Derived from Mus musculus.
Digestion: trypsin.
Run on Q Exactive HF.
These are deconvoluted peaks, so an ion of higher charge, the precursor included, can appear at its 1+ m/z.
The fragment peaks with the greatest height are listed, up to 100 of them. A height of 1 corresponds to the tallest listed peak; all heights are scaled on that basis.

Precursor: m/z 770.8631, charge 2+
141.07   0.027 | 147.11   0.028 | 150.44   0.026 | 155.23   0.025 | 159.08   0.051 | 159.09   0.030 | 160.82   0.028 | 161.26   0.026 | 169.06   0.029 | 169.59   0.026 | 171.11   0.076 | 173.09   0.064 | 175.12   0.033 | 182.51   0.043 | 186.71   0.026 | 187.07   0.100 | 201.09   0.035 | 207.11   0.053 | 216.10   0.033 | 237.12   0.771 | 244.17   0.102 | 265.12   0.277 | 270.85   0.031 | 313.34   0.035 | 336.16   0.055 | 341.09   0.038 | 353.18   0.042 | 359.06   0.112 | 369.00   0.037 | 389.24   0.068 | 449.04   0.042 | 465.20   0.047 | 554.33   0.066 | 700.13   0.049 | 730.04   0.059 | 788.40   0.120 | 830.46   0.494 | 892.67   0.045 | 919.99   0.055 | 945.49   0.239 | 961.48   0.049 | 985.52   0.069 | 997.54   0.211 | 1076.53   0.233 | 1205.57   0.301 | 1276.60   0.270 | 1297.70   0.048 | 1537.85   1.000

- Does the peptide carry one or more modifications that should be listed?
  No, none.

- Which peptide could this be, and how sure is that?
  TYAEMDPTTAALEK (prob. 99%)

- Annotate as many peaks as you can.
  147.11 y1
173.09 internal-TA
201.09 internal-AE
237.12 a2
265.12 b2
336.16 b3
389.24 y3
465.20 b4
830.46 y8
945.49 y9
1076.53 y10
1205.57 y11
1276.60 y12